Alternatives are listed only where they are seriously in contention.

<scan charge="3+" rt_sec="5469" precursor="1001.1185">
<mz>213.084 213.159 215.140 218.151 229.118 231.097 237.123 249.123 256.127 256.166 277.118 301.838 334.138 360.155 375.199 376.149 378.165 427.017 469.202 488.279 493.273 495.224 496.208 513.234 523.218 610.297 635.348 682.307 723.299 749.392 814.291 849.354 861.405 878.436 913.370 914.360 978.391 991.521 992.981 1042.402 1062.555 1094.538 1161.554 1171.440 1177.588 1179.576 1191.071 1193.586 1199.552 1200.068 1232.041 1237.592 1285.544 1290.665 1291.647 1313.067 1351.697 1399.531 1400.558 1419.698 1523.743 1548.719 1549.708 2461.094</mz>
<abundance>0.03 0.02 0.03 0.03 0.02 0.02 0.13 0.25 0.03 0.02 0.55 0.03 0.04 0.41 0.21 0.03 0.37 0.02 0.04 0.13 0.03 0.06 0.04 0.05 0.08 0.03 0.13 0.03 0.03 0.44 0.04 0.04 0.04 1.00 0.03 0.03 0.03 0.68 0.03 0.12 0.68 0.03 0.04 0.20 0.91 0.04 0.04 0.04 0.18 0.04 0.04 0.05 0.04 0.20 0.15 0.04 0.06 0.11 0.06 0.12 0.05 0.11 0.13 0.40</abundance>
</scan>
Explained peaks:
mz,ion
375.199,y3 +AER
488.279,y4 +L
635.348,y5 +F
749.392,y6 +N
878.436,y7 +E
991.521,y8 +I
1062.555,y9 +A
1177.588,y10 +D
1290.665,y11 +L
1419.698,y12 +E
2461.094,y22
277.118,b2 +FE
378.165,b3 +T
861.405,y7-NH3
360.155,b3-H2O
523.218,b4-H2O
249.123,a2
213.084,internal-ET-H2O
229.118,internal-VE
231.097,internal-ET
Top hit: FETYPGM[Oxidation]GHSAC[Carbamidomethyl]VEELDAIENFLAER [0.99]
Modified residues: oxidation on M7 and carbamidomethylation on C12
Elemental formula: C130H193N33O45S2
Explained intensity: 73%
Bonds covered: 13 of 25
Organism: Sordaria macrospora
Precursor neutral mass: 3000.334 Da
Order not fixed by the main ion series: F1-E2, P5-E14, A24-R26

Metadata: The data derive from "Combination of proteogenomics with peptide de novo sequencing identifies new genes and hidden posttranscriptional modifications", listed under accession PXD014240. organism=Sordaria macrospora. Sample details: strain: R19027 (wild type); genotype: wild type; genome: PRJNA391581; material: mycelium; time: 7 days; medium: BMM liquid medium; method: trypsin digestion, pH 8. The peptides come from proteins digested with trypsin.